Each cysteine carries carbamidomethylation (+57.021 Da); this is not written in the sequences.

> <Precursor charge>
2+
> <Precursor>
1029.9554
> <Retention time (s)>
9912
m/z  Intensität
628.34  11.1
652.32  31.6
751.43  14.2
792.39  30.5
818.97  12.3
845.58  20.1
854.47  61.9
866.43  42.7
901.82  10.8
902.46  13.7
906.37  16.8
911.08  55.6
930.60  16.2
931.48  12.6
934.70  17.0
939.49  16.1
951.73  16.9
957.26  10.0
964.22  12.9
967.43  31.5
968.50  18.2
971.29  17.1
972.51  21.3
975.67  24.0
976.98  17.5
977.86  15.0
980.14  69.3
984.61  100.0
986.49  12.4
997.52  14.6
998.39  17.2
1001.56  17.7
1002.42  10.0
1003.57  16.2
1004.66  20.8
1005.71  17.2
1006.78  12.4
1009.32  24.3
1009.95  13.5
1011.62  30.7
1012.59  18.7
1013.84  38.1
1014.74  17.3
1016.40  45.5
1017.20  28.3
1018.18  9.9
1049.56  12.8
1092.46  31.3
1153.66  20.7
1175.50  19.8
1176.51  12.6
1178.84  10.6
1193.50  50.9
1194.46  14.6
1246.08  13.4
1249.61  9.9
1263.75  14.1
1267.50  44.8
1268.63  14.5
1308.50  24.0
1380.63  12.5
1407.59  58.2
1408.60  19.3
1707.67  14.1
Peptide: VDAMDFINDATDVNDALGY [90%]
Precursor error: +3.6 ppm; Matched intensity: 33%; Bonds covered: 8 of 18; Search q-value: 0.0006; Specificity: one end was not made by the enzyme; Order not shown by the fragments: V1-F6, D9-A10, N14-A16, L17-Y19
Marked peaks: 652.32 y6 | 751.43 y7 | 792.39 b7 | 866.43 y8 | 906.37 b8 | 967.43 y9 | 968.50 y9 isotope | 1092.46 b10 | 1175.50 b11-H2O | 1193.50 b11 | 1194.46 b11 isotope | 1267.50 y12 | 1268.63 y12 isotope | 1308.50 b12 | 1380.63 y13 | 1407.59 b13 | 1408.60 b13 isotope | 1707.67 b16

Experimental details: Derived from Homo sapiens. Sample details: method: Orbitrap Fusion Lumos, chymotrypsin digest, CID. Protease used: chymotrypsin. Fragmentation: CID. MS2 resolution: low (0.5 m/z tolerance).